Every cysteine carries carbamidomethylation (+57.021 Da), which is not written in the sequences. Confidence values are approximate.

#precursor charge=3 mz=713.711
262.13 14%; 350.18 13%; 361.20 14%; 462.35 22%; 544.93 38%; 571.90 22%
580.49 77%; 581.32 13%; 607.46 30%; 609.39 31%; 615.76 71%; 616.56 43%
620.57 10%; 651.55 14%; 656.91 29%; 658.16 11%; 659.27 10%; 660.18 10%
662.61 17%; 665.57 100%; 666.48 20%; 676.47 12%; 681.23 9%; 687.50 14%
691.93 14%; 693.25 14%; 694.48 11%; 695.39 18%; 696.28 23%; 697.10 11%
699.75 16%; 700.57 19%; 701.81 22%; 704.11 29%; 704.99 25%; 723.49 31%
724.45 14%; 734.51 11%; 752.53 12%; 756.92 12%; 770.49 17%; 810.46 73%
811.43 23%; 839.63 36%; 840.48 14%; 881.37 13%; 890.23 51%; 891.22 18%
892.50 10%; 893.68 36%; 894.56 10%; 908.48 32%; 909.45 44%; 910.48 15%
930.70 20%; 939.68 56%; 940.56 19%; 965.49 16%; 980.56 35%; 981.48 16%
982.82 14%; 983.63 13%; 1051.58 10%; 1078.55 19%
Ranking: {"LLHSQNPANLAAVSNFTVSR": 0.99}
Modified residues: none
Molecular formula: C93H151N29O29
Calculated mass: 2138.1232 Da
Cleavages seen: 9 of 19
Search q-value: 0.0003
Protein match: Peptidase S59 domain-containing protein (CHLRE_02g086887v5, A0A2K3E0Z7)
Position in protein: 898-917
Measured neutral mass: 2138.111 Da
Stretches of unproven order: L1-L10, S19-R20
Peak assignments: y2 (262.13), y3 (361.20), y4 (462.35), b10^2+ (544.93), b11^2+ (580.49), y5 (609.39), b12^2+ (615.76), b13^2+ (665.57), y6 (723.49), y6 13C (724.45), b15-18^2+ (756.92), y7 (810.46), y7 13C (811.43), b16^2+ (839.63), b17^2+ (890.23), y8-17 (892.50), y8 (909.45), y8 13C (910.48), b18-18^2+ (930.70), b18^2+ (939.68), y9 (980.56), y9 13C (981.48), y10 (1051.58)

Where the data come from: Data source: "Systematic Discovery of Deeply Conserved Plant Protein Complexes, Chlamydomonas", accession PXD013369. The sample is from Chlamydomonas reinhardtii. Sample details: run type: fraction series; strain: UTEX 2337 (cell wall-less); material: whole cells; extract: nuclear extract (CelLytic PN kit); method: size exclusion fractionation (BioSep-SEC-s4000), Orbitrap Fusion; fraction: 34. Digestion of the proteins employed trypsin. Fragments were measured at unit resolution, so match them within 0.5 m/z.